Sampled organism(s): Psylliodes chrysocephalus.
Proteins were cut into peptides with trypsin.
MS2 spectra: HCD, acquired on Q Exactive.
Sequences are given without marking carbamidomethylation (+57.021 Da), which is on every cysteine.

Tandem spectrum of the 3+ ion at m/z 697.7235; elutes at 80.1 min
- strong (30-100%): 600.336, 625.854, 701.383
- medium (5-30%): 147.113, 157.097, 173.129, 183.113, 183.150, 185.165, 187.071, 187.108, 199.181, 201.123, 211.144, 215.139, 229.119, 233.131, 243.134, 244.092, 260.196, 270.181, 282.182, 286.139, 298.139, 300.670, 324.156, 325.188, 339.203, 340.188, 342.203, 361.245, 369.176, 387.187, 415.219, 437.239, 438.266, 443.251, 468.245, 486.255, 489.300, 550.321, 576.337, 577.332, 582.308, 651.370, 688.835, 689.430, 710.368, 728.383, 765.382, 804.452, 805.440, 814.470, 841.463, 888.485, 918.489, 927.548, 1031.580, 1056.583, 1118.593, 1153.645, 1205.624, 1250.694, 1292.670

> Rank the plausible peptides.
ADVTVIELPPEIITPLQDK, confident

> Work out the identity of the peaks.
y1 147.113
y5 600.336
y5^2+ 300.670
y6 701.383
y7 814.470
y8 927.548
y9 1056.583
y10 1153.645
y10^2+ 577.332
y11 1250.694
y11^2+ 625.854
b2 187.071
b3 286.139
b4 387.187
b5 486.255
b7 728.383
b8 841.463
b4-18 369.176
b5-18 468.245
b7-18 710.368
int(VT-28) 173.129
int(VT-18) 183.113
int(LP-28) 183.150
int(VT) 201.123
int(LP) 211.144
int(IT) 215.139
int(IE) 243.134
int(QD) 244.092
int(PPE) 324.156
int(PLQ) 339.203
int(ELP) 340.188
int(VIE) 342.203
int(DVTV) 415.219
int(ELPP) 437.239
int(TVIE) 443.251
int(PPEII) 550.321
int(PPEIIT) 651.370

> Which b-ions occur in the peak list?
b2, b3, b4, b5, b7 and b8.

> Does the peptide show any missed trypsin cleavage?
No.